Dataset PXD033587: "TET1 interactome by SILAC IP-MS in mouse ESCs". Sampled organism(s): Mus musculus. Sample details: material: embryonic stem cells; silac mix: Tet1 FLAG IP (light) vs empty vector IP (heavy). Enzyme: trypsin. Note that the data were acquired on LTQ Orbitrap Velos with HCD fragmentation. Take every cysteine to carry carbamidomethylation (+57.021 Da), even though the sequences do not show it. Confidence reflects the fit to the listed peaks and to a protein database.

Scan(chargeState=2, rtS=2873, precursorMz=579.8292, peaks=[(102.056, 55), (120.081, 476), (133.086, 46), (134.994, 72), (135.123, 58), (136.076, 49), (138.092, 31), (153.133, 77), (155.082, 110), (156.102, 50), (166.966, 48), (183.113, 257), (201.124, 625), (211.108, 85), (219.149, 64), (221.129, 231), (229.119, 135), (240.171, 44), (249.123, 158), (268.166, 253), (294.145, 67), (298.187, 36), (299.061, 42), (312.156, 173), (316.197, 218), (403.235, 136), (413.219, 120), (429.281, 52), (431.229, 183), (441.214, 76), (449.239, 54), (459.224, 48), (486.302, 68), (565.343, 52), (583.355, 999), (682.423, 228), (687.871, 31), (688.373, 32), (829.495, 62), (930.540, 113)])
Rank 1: EVTFVPGLYK[+6.0201]
Confidence: 0.99
Modifications: a heavy SILAC label on K10
Elemental formula: C50[13C]6H85N11O15
Calculated mass: 1157.6428 Da
Precursor mass error: +0.9 ppm
Explained intensity: 79%
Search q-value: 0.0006
Neutral mass: 1157.644 Da
Order not fixed by the main ion series: E1-V2
Peak labels: a1 at 102.06, imm. F at 120.08, y1-H2O at 135.12, imm. Y at 136.08, y1 at 153.13, int. PG at 155.08, a2 at 201.12, b2-H2O at 211.11, int. TF-CO at 221.13, b2 at 229.12, int. TF at 249.12, int. PGL at 268.17, y2-H2O at 298.19, b3-H2O at 312.16, y2 at 316.20, y3 at 429.28, int. PGLY at 431.23, b4-H2O at 459.22, y4 at 486.30, y5 at 583.36, y6 at 682.42, y7 at 829.50, y8 at 930.54